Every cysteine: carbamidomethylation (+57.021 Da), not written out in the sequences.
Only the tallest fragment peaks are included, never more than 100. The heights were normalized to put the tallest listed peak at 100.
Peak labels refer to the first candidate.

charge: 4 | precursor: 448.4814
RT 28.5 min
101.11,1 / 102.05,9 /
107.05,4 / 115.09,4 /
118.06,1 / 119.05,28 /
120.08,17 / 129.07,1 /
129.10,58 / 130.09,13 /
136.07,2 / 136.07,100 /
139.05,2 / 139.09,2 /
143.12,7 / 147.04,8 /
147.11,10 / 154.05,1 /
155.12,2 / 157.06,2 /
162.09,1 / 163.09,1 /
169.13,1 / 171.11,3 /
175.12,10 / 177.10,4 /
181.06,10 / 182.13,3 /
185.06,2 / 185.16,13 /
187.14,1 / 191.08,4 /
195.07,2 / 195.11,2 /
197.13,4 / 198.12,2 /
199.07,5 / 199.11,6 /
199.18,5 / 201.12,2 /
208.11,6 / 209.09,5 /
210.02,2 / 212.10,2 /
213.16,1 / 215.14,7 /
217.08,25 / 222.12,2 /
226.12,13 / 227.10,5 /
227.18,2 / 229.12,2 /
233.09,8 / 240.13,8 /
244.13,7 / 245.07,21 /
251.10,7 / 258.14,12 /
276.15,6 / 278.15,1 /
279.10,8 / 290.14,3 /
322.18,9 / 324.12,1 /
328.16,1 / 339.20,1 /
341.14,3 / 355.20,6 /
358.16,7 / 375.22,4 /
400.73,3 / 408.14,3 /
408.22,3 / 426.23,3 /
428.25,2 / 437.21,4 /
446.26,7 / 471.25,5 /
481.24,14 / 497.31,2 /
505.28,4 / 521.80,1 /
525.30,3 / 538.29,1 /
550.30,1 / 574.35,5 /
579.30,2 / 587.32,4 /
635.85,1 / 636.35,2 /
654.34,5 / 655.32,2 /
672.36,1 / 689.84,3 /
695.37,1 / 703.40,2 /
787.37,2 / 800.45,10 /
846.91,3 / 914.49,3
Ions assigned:
mz,ion
147.11,y1
276.15,y2
375.22,y3
446.26,y4
574.35,y5
703.40,y6
800.45,y7
400.73,y7++
914.49,y8
521.80,y9++
635.85,y11++
279.10,b2
408.14,b3
129.10,y1-H2O
130.09,y1-NH3
258.14,y2-H2O
428.25,y4-H2O
251.10,a2
341.14,int. NPE
355.20,int. PEK
358.16,int. DEL
426.23,int. PEKA
471.25,int. LDKN
525.30,int. PEKAV
654.34,int. PEKAVE
101.11,imm(K)
102.05,imm(E)
136.07,imm(Y)
636.35,y11++ iso1
Suggested sequence: YDELLDKNPEKAVEK
ID confidence: 99%
Other contenders: none
Elemental formula: C79H127N19O28
Calculated monoisotopic mass: 1789.9098 Da
Intensity explained: 47%
Cleavages seen: 12 of 14
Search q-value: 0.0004
Protein match: Large ribosomal subunit protein uL13 (rplM, Q53874)
Location: 89-103
Observed mass: 1789.896 Da
Order taken from the database: Y1-D2, L5-D6

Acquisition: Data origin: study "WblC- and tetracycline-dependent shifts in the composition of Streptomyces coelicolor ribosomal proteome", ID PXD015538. Sample: Streptomyces coelicolor A3(2). Conditions of this sample: strain: A3(2); material: 70S ribosome fraction; genotype: wblC deletion mutant; treatment: tetracycline; dose: 0.25 µg/ml; time: 2 h. Digestion: trypsin. Fragmentation: HCD; instrument: Q Exactive.